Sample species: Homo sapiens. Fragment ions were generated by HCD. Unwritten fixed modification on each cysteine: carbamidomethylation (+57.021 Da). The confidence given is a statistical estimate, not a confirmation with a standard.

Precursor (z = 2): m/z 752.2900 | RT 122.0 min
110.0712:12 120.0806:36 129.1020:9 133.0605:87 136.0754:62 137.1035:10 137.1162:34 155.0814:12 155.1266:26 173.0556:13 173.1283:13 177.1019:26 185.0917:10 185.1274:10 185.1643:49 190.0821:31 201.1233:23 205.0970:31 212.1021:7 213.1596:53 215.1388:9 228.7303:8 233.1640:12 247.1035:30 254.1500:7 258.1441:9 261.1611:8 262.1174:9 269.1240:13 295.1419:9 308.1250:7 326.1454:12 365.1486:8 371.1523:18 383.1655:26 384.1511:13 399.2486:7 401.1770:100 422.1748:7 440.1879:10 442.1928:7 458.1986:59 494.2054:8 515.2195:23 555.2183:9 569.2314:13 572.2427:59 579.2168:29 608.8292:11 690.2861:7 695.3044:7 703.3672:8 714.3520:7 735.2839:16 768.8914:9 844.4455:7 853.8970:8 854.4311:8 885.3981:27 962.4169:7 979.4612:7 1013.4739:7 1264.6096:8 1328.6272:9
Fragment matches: 133.0605 = y1; 190.0821 = y2; 247.1035 = y3; 401.1770 = y5; 458.1986 = y6; 515.2195 = y7; 572.2427 = y8; 205.0970 = b2; 262.1174 = b3; 173.0556 = y2-NH3; 384.1511 = y5-NH3; 555.2183 = y8-NH3; 579.2168 = b6-H2O; 177.1019 = a2; 155.0814 = GP internal; 212.1021 = GGP internal; 269.1240 = GGGP internal; 120.0806 = Imm-F; 136.0754 = Imm-Y
Sequences that fit: {"GFGDGYN(deam)GYGGGPGGGN": "99%"}
Modifications: deamidation on N7
Molecular formula: C64H82N18O25
Theoretical neutral mass: 1502.5699 Da
Mass error: -2.9 ppm
Matched intensity: 53%
Cleavages seen: 9 of 16
From protein: Heterogeneous nuclear ribonucleoproteins A2/B1 (HNRNPA2B1, P22626)
Location: 239-255
Residues whose order the peaks leave open: G1-F2, D4-Y9, P13-G14